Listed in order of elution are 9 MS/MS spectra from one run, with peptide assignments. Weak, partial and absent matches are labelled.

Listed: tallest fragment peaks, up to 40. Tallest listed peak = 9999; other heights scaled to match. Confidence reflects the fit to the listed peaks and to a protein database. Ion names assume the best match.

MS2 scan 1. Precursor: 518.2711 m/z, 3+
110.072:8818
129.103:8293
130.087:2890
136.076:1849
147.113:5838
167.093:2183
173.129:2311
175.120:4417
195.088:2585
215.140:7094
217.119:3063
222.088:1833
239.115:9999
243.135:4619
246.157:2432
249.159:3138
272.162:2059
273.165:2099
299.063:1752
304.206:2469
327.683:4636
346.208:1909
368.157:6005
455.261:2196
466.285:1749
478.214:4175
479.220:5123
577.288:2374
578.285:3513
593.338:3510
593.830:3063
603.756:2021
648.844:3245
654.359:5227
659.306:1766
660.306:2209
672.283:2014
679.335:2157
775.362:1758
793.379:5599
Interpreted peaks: 147.113 -> y1 | 346.208 -> y3 | 239.115 -> b2 | 368.157 -> b3 | 129.103 -> y1-H2O | 130.087 -> y1-NH3 | 648.844 -> y11-H2O(2+) | 110.072 -> immonium H
Peptide: THEPQLQHHVAQK (90%)
Backbone bonds with an ion: 4 of 12; Precursor neutral mass: 1551.791 Da

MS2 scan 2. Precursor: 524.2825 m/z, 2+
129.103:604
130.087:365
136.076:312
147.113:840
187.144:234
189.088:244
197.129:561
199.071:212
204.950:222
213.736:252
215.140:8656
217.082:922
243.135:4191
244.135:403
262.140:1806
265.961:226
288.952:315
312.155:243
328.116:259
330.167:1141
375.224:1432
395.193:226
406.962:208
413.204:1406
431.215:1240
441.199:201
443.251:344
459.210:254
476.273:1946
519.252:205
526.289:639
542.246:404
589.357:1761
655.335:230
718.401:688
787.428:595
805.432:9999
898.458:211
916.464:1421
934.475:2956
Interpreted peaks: 147.113 -> y1 | 262.140 -> y2 | 375.224 -> y3 | 476.273 -> y4 | 589.357 -> y5 | 718.401 -> y6 | 805.432 -> y7 | 934.475 -> y8 | 243.135 -> b2 | 330.167 -> b3 | 459.210 -> b4 | 129.103 -> y1-H2O | 130.087 -> y1-NH3 | 787.428 -> y7-H2O | 916.464 -> y8-H2O | 312.155 -> b3-H2O | 441.199 -> b4-H2O | 655.335 -> b6-H2O | 215.140 -> a2 | 431.215 -> a4 | 189.088 -> internal ES-CO | 199.071 -> internal ES-H2O | 217.082 -> internal ES | 443.251 -> internal LTID
Peptide: LESELTIDK (99%)
Backbone bonds with an ion: 8 of 8; Precursor neutral mass: 1046.550 Da

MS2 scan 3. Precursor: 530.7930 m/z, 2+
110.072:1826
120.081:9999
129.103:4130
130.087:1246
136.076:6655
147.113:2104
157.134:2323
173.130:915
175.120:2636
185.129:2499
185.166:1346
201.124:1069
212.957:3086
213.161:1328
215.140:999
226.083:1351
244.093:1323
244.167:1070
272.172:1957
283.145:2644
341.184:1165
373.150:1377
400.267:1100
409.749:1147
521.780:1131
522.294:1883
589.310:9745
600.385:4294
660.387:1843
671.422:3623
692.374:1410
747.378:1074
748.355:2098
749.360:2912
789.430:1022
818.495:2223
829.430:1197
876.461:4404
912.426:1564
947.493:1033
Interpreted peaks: 175.120 -> y1 | 589.310 -> y5 | 789.430 -> y7 | 876.461 -> y8 | 947.493 -> y9 | 185.129 -> b2 | 341.184 -> b4-H2O | 157.134 -> a2 | 244.167 -> a3 | 136.076 -> immonium Y
Peptide: LASSLPGPYR (99%)
Backbone bonds with an ion: 5 of 9; Precursor neutral mass: 1059.571 Da

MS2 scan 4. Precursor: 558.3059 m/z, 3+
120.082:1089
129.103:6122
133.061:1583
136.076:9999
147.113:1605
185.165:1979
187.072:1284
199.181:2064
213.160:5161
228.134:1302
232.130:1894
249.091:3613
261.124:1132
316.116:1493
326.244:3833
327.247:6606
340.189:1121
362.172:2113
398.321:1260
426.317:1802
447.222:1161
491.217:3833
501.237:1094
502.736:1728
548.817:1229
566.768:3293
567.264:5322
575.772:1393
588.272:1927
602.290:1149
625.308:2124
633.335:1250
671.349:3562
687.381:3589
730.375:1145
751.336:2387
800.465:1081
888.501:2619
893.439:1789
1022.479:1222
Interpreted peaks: 671.349 -> y7 | 120.082 -> immonium F
Peptide: KLLEDFQKPGGVGER (60%)
Precursor neutral mass: 1671.896 Da

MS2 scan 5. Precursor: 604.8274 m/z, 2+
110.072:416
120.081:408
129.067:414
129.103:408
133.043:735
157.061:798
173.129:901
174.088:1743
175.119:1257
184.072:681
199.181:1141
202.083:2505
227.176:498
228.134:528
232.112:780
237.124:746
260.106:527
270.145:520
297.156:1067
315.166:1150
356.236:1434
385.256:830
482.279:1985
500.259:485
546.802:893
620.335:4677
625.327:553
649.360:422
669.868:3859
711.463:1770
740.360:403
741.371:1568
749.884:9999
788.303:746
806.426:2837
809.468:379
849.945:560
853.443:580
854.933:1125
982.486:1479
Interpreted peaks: 175.119 -> y1 | 625.327 -> y5 | 740.360 -> y6 | 853.443 -> y7 | 982.486 -> y8 | 227.176 -> b2 | 199.181 -> a2
Peptide: IIELDTYVSR (90%)
Backbone bonds with an ion: 5 of 9; Precursor neutral mass: 1207.640 Da

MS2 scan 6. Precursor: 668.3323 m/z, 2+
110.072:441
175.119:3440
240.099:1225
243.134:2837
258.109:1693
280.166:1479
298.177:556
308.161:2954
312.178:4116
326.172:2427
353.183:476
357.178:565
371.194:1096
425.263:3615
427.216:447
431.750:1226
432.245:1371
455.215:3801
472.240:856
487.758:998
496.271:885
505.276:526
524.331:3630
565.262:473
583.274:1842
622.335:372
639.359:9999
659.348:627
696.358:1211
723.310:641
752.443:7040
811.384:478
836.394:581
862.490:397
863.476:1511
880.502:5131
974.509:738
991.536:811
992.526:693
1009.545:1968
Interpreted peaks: 175.119 -> y1 | 723.310 -> y6 | 836.394 -> y7 | 583.274 -> y10(2+)
Peptide: GISELLMTSDNR (90%)
Backbone bonds with an ion: 4 of 11; Precursor neutral mass: 1334.650 Da

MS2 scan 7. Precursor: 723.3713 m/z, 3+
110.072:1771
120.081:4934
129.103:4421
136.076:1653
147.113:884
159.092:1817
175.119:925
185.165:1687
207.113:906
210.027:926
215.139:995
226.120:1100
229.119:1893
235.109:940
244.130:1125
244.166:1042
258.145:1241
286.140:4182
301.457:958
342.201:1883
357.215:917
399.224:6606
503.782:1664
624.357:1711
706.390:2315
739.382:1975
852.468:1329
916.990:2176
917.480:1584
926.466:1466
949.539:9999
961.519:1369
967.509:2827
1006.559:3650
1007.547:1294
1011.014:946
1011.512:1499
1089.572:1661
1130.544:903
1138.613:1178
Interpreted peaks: 175.119 -> y1 | 624.357 -> y6 | 739.382 -> y7 | 852.468 -> y8 | 916.990 -> y17(2+) | 967.509 -> y18(2+) | 1011.014 -> y19(2+) | 235.109 -> b2 | 1130.544 -> b11 | 207.113 -> a2 | 110.072 -> immonium H | 120.081 -> immonium F | 159.092 -> immonium W | 1011.512 -> y19(2+) isotope
Peptide: FSTGGENRPAIWIDAGIHAR (90%)
Backbone bonds with an ion: 8 of 19; Precursor neutral mass: 2167.092 Da

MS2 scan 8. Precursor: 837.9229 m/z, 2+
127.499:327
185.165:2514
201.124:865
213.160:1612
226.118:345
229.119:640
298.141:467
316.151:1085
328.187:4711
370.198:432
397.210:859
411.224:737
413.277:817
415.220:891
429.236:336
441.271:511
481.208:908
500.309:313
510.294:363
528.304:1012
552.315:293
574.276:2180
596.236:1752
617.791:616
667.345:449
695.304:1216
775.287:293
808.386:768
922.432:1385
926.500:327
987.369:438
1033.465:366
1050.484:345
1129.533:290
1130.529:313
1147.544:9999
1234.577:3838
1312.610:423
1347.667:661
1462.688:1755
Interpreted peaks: 481.208 -> y4 | 596.236 -> y5 | 695.304 -> y6 | 808.386 -> y7 | 922.432 -> y8 | 1050.484 -> y9 | 1147.544 -> y10 | 574.276 -> y10(2+) | 1234.577 -> y11 | 617.791 -> y11(2+) | 1347.667 -> y12 | 1462.688 -> y13 | 213.160 -> b2 | 328.187 -> b3 | 441.271 -> b4 | 528.304 -> b5 | 1033.465 -> y9-NH3 | 1129.533 -> y10-H2O | 510.294 -> b5-H2O | 185.165 -> a2 | 413.277 -> a4 | 500.309 -> a5 | 201.124 -> internal LS | 226.118 -> internal PQ | 229.119 -> internal DL | 298.141 -> internal DLS-H2O | 316.151 -> internal DLS | 415.220 -> internal VDLS | 552.315 -> internal PQNLV | 667.345 -> internal PQNLVD | 1130.529 -> y10-H2O isotope
Peptide: LVDLSPQNLVDC[Carbamidomethyl]SSK (99%)
Backbone bonds with an ion: 10 of 14; Precursor neutral mass: 1673.831 Da

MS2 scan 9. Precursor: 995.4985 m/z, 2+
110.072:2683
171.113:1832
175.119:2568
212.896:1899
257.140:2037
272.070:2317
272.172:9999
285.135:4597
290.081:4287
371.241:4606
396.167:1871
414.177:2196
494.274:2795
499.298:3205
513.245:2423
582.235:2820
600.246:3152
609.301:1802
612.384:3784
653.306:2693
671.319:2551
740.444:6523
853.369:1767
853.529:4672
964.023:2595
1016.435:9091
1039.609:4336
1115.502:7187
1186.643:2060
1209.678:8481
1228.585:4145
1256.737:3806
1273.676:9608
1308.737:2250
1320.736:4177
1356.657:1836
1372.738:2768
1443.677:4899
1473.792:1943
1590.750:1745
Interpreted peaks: 175.119 -> y1 | 272.172 -> y2 | 371.241 -> y3 | 499.298 -> y4 | 612.384 -> y5 | 740.444 -> y6 | 853.529 -> y7 | 1039.609 -> y8 | 1186.643 -> y9 | 1273.676 -> y10 | 1372.738 -> y11 | 1473.792 -> y12 | 290.081 -> b2 | 1209.678 -> y10-CH4SO | 1308.737 -> y11-CH4SO | 272.070 -> b2-H2O | 600.246 -> b5-H2O
Peptide: EC[Carbamidomethyl]LNTVSM[Oxidation]WIQLQVPR (99%)
Backbone bonds with an ion: 13 of 15; Precursor neutral mass: 1988.982 Da
Likely also present: GLETFSQLVYEDDYGVR/2 at m/z 995.98, with 171.113 -> b2 | 494.274 -> y4 | 609.301 -> y5 | 853.369 -> y7 | 1016.435 -> y8 | 1115.502 -> y9 | 1228.585 -> y10 | 1443.677 -> y12 | 1590.750 -> y13

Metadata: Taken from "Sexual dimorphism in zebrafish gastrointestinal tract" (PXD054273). The biological source of the sample is Danio rerio. Peptides were produced with trypsin as the protease. Fragmentation was carried out by HCD, with Q Exactive HF as the instrument.